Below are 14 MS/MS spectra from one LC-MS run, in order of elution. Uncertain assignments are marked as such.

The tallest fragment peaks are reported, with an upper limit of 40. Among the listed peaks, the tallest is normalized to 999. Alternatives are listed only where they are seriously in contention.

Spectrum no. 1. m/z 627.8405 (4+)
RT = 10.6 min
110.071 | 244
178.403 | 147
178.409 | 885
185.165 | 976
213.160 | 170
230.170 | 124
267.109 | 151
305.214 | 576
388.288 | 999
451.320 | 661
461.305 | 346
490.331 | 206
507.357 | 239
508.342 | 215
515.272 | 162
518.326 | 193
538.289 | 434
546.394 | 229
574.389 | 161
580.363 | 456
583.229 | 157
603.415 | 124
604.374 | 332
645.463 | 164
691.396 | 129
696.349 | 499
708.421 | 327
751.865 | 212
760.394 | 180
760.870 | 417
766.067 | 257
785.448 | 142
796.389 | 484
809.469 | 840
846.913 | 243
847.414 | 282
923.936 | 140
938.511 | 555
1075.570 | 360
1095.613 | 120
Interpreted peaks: y1 +K(+304.21) (451.320), y2 +E (580.363), y3 +Q (708.421), y4 +T (809.469), y5 +E (938.511), y6 +H (1075.570), y6^2 (538.289), y9^2 +GC(+57.02)V (696.349), y10^2 +E (760.870), y11^2 +A (796.389), y12^2 +T (846.913), y15^3 +K(+304.21)GN (766.067), b2 +VL (213.160), b3 +K(+304.21) (645.463), y3-NH3 (691.396), y10-H2O^2 (751.865), y14-NH3^2 (923.936), a2 (185.165), internal HE (267.109), internal K(+304.21)G (490.331), internal LK(+304.21) (546.394), internal LK(+304.21)G (603.415), internal K(+304.21)GN (604.374), Imm-H (110.071), tag ion (305.214), y12^2 M+1 (847.414)
Assignment: VLK(+304.21)GNTAEGC(+57.02)VHETQEK(+304.21)
Confidence: 0.99
PTMs: a TMTpro tag on K3, carbamidomethylation on C10 and a TMTpro tag on K17
Monoisotopic mass: 2507.3299 Da
Observed mass: 2507.333 Da

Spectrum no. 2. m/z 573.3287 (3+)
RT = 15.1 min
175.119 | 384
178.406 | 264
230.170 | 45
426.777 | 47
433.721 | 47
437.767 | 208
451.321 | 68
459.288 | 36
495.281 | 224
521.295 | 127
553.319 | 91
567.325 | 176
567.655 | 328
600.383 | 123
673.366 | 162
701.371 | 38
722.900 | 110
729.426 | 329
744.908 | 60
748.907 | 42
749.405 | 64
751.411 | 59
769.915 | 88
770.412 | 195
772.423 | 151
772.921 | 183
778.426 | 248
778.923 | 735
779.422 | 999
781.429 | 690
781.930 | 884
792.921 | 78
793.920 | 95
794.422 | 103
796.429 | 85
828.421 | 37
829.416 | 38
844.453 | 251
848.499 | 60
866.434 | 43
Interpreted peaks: y1 +R (175.119), y5 (600.383), y6 +E(+21.98) (751.411), y7 +D (866.434), y7^2 (433.721), b2^2 +(+304.21)-K(+304.21)D (426.777), b6^2 (673.366), b7^2 +V (722.900), precursor-H2O^3 (567.325), precursor-NH3^3 (567.655)
Assignment: (+304.21)-K(+304.21)DDEVQVVR + a sodium ion in place of a proton (+21.982 Da) (site open)
Confidence: 0.90
Observed mass: 1716.964 Da

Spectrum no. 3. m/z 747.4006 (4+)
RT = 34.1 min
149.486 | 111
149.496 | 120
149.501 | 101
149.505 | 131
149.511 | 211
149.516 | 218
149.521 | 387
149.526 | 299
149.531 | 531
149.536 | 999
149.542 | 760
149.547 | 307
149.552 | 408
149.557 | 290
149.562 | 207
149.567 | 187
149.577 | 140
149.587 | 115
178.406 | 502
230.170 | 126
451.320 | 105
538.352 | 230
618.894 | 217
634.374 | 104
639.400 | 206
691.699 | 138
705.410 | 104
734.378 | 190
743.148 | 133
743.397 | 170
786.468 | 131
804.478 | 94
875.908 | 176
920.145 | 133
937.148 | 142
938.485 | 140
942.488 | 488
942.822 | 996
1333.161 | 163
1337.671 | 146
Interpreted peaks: y1 +K(+304.21) (451.320), y2 +S (538.352), y3 +T (639.400), y4 +F (786.468), y12^2 (875.908), b3 +(+304.21)-ETV (634.374), b4 +A (705.410), b5 +V (804.478), b6^2 +K(+304.21) (618.894), precursor-NH3^4 (743.148), precursor-NH3^4 M+1 (743.397)
Assignment: (+304.21)-ETVAVK(+304.21)PTENNEEEFTSK(+304.21) plus a sodium ion in place of a proton (+21.982 Da), site not determined
Confidence: 0.40
Observed mass: 2985.573 Da

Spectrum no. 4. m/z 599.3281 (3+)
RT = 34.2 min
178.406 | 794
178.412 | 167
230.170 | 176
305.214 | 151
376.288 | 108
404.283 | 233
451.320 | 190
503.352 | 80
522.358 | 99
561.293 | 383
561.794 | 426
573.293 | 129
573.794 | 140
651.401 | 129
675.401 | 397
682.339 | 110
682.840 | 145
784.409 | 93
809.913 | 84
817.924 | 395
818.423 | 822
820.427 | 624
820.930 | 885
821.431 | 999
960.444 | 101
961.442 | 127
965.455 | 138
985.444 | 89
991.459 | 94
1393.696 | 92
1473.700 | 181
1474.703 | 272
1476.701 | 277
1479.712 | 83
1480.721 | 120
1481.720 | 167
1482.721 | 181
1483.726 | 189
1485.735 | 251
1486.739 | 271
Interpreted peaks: y1 +K(+304.21) (451.320), y2 +A (522.358), y3 +E (651.401), y7^2 (561.293), b1 +(+304.21)-V (404.283), b2 +V (503.352), b4 +GD (675.401), a1 (376.288), tag ion (305.214), y7^2 M+1 (561.794)
Assignment: (+304.21)-VVGDVAYDEAK(+304.21), carrying a sodium ion in place of a proton (+21.982 Da) at an undetermined site
Confidence: 0.90
Observed mass: 1794.962 Da

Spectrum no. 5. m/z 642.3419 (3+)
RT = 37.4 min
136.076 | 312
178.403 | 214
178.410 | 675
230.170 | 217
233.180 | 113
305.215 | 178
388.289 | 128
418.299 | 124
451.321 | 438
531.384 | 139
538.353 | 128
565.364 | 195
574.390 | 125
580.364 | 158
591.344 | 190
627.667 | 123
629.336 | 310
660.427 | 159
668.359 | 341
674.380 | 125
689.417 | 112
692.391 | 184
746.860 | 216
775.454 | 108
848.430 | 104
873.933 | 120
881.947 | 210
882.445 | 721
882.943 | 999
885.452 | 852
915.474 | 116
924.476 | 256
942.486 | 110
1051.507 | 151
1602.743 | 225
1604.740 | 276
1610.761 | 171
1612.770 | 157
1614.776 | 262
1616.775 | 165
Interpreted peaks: y1 +K(+304.21) (451.321), y2 +S (538.353), y5 +PE(+21.98)E (915.474), y8^2 +QLT (629.336), b3 +(+304.21)-TFD (668.359), tag ion (305.215)
Assignment: (+304.21)-TFDQLTPEESK(+304.21) plus a sodium ion in place of a proton (+21.982 Da), site not determined
Confidence: 0.40
Observed mass: 1924.004 Da

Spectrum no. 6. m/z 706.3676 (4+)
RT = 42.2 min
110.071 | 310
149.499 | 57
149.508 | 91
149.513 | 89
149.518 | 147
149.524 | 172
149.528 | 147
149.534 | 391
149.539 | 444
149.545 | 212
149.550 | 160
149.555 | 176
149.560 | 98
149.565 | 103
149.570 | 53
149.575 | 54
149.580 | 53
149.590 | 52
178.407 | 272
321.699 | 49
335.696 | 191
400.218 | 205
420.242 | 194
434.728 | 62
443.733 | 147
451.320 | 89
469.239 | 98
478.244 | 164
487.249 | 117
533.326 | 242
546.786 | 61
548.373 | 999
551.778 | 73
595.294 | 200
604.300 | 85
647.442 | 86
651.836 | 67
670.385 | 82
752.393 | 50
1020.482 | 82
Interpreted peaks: y1 +K(+304.21) (451.320), y2 +P (548.373), y3 +V (647.442), b1 +(+304.21)-D (420.242), b2 +L (533.326), b3 +H (670.385), b3^2 (335.696), b4^2 +E (400.218), b5^2 +S (443.733), b6^2 +S (487.249), b8^2 +FS (604.300), b5-H2O^2 (434.728), b6-H2O^2 (478.244), b7-H2O^2 (551.778), b8-H2O^2 (595.294), b9-H2O^2 (651.836), Imm-H (110.071)
Assignment: (+304.21)-DLHESSFSLSGSQIDDH(+15.99)VPK(+304.21)
Confidence: 0.65
Observed mass: 2821.441 Da

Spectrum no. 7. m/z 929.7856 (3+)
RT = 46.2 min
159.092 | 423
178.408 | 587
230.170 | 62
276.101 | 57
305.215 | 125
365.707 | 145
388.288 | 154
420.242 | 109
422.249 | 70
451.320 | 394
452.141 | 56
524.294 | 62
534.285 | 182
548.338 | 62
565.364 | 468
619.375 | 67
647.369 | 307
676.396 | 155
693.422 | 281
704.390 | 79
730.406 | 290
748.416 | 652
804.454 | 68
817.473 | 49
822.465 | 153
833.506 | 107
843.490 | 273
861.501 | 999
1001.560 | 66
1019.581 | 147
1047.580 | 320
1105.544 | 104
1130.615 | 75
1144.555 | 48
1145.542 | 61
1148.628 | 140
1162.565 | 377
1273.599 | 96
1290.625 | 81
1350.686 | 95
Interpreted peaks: y1 +K(+304.21) (451.320), y2 +N (565.364), y3 +Q (693.422), y4 +E (822.465), y7 +D(-18.01)GE (1105.544), y8 +G (1162.565), y9 +Q (1290.625), b1 +(+304.21)-D (420.242), b2 +N (534.285), b3 +L (647.369), b4 +T (748.416), b5 +L (861.501), b6 +W (1047.580), b7 +T (1148.628), b9 +SD (1350.686), y2-NH3 (548.338), y3-NH3 (676.396), y4-H2O (804.454), y8-H2O (1144.555), y8-NH3 (1145.542), y9-NH3 (1273.599), b4-H2O (730.406), b5-H2O (843.490), b7-H2O (1130.615), a3 (619.375), a5 (833.506), a6 (1019.581), internal M(+15.99)Q (276.101), Imm-W (159.092), tag ion (305.215)
Assignment: (+304.21)-DNLTLWTSDM(+15.99)QGD(-18.01)GEEQNK(+304.21)
Confidence: 0.50
Could also be: (+304.21)-DNLTLWTSDM(+15.99)QGDGE(-18.01)EQNK(+304.21), probability 0.35
Too few site-determining ions to place the modification firmly.
Observed mass: 2786.335 Da

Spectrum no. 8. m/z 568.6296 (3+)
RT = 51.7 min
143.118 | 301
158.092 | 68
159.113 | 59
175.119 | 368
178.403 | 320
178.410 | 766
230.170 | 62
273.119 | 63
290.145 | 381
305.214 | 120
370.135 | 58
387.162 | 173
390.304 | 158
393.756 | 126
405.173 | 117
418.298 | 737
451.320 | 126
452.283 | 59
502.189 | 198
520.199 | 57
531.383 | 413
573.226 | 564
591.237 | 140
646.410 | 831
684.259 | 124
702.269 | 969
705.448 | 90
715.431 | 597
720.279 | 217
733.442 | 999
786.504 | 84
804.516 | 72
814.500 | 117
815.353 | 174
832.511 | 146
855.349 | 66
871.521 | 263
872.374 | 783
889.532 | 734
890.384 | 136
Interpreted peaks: no ion series assigned
Assignment: unknown
Observed mass: 1702.867 Da

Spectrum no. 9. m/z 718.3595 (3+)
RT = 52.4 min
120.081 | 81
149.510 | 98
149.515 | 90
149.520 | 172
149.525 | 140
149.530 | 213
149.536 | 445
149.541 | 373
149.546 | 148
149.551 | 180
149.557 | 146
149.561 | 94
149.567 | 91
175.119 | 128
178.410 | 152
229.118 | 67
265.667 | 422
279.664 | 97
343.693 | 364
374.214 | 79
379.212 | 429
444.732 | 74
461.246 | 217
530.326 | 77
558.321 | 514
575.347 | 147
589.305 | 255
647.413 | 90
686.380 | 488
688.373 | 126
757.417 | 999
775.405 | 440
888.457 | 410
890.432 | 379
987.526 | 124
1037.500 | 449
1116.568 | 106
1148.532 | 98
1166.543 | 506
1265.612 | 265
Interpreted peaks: y1 +R (175.119), y3 +AQ (374.214), y4 +S (461.246), y5 +Q (589.305), y6 +V (688.373), y7 +S (775.405), y8 +D (890.432), y9 +F (1037.500), y10 +E (1166.543), y11 +V (1265.612), b3 +(+304.21)-N(-17.03)GV (558.321), b4 +Q (686.380), b5 +A (757.417), b6 +M (888.457), b7 +V (987.526), b8 +E (1116.568), y10-H2O (1148.532), a3 (530.326), internal VE (229.118), Imm-F (120.081)
Assignment: (+304.21)-N(-17.03)GVQAMVEFDSVQSAQR
Confidence: 0.70
Observed mass: 2152.057 Da

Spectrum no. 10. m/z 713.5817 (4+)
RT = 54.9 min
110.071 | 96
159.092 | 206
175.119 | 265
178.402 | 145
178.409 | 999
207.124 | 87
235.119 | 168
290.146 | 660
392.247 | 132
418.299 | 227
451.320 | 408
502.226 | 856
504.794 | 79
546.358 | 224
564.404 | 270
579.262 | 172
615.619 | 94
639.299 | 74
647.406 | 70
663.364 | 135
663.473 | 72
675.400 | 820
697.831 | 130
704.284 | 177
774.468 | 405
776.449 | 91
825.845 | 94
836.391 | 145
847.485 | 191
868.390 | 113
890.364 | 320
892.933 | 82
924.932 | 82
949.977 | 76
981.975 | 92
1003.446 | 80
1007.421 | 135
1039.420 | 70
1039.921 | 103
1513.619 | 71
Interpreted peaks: y1 +R (175.119), y2 +D (290.146), y4 +PD (502.226), y6 +SD (704.284), y7 +W (890.364), y8 +L (1003.446), y17^2 (1039.420), b1 +(+304.21)-L (418.299), b2 +Q (546.358), b3 +E (675.400), b4 +V (774.468), b6^2 +PH (504.794), b12^2 (868.390), b13^2 +L (924.932), y17-CH4SO^2 (1007.421), a3 (647.406), internal PH-CO (207.124), internal PH (235.119), Imm-H (110.071), Imm-W (159.092), y17^2 M+1 (1039.921)
Assignment: (+304.21)-LQEVPHEGPM(+15.99)C(+57.02)DLLWSDPDDR, carrying a sodium ion in place of a proton (+21.982 Da) at an undetermined site
Confidence: 0.85
Observed mass: 2850.298 Da

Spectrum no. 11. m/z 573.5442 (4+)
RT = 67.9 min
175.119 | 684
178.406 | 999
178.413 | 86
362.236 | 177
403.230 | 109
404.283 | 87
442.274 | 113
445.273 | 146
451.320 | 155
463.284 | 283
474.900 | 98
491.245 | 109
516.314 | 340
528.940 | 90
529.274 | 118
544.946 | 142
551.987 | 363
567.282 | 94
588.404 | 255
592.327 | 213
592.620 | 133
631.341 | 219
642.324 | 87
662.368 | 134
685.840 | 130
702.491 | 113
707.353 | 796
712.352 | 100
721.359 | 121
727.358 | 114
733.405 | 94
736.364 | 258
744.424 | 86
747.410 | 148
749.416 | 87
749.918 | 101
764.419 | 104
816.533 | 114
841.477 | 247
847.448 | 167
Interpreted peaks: no ion series assigned
Assignment: no peptide assigned
Observed mass: 2290.148 Da

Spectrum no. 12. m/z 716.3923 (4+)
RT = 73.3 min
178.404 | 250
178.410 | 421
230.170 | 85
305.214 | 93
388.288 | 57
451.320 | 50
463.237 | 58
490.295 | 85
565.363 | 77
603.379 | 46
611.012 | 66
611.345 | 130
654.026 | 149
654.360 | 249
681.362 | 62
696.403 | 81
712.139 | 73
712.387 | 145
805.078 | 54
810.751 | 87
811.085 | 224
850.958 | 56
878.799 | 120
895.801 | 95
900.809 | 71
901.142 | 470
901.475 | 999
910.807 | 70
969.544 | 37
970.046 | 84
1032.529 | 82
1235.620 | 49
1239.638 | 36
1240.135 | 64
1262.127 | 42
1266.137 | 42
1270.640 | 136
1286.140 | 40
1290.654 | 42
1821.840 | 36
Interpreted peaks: no ion series assigned
Assignment: none found
Observed mass: 2861.540 Da

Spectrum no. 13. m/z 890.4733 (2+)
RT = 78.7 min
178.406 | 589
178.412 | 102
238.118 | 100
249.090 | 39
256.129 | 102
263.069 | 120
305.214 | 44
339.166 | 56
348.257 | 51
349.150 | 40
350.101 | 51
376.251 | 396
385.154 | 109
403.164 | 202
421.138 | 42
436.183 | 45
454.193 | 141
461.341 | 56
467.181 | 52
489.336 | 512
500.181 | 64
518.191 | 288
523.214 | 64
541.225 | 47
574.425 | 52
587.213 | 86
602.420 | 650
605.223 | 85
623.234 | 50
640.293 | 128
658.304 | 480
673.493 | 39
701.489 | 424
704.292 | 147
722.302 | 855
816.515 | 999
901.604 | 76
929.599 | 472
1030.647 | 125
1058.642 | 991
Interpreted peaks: y4 (467.181), y7 +PGT (722.302), b1 +(+304.21)-A (376.251), b2 +I (489.336), b3 +L (602.420), b4 +V (701.489), b5 +D (816.515), b6 +L (929.599), b7 +E (1058.642), y7-CH4SO (658.304), y7-H2O (704.292), a1 (348.257), a2 (461.341), a3 (574.425), a4 (673.493), a6 (901.604), a7 (1030.647), internal PGT-H2O (238.118), internal TM(+15.99) (249.090), internal PGT (256.129), internal M(+15.99)D (263.069), internal M(+15.99)DS (350.101), internal PGTM(+15.99) (403.164), internal GTM(+15.99)D (421.138), internal PGTM(+15.99)D (518.191), internal PGTM(+15.99)DS (605.223), tag ion (305.214)
Assignment: (+304.21)-AILVDLEPGTM(+15.99)DSV
Confidence: 0.95
Could also be: (+304.21)-AILVDLEP(+15.99)GTMDSV, probability 0.05
Too few site-determining ions to place the modification firmly.
PTMs: a TMTpro tag on the N-terminus and oxidation on M11
Monoisotopic mass: 1778.9297 Da
Observed mass: 1778.932 Da
Termini: one end was not made by the enzyme

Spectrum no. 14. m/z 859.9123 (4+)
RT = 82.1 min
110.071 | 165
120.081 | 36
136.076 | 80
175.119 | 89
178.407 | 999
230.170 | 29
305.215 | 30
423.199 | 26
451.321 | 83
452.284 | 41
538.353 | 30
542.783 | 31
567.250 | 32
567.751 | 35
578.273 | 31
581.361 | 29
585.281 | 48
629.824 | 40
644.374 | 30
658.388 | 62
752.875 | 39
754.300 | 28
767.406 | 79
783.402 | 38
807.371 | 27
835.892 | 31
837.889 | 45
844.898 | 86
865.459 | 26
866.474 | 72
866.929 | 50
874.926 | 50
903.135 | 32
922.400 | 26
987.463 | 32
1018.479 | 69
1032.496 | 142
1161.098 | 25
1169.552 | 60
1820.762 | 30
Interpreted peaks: y1 +R (175.119), y5 (658.388), y9 (1032.496), y10 +H (1169.552), y10^2 (585.281), y15^2 (844.898), y18^2 +GID (987.463), b1 +(+304.21)-F (452.284), b3 +WE (767.406), b4 +V (866.474), b12^2 (874.926), y15-H2O^2 (835.892), Imm-H (110.071), Imm-F (120.081), Imm-Y (136.076), tag ion (305.215)
Assignment: (+304.21)-FWEVISDEH(+15.99)GIDPTGTYHGDSDLQLER
Confidence: 0.35
Observed mass: 3435.620 Da

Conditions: Species of origin: Homo sapiens. The study tests whether degrading MDM2 (KTX-049, KT-253) activates p53 more potently than inhibiting it (DS-3032) in Merkel cell carcinoma. In this dataset, virus-positive MCC cell lines MKL-1 and WaGa were treated in triplicate with DMSO, KTX-049 or DS-3032 for 1 or 24 h. Their proteomes were profiled by TMT multiplexing, with each run being one fraction of a cell-line plex. The digest was prepared with trypsin. Tandem mass spectra were obtained on Orbitrap Fusion Lumos by means of HCD fragmentation.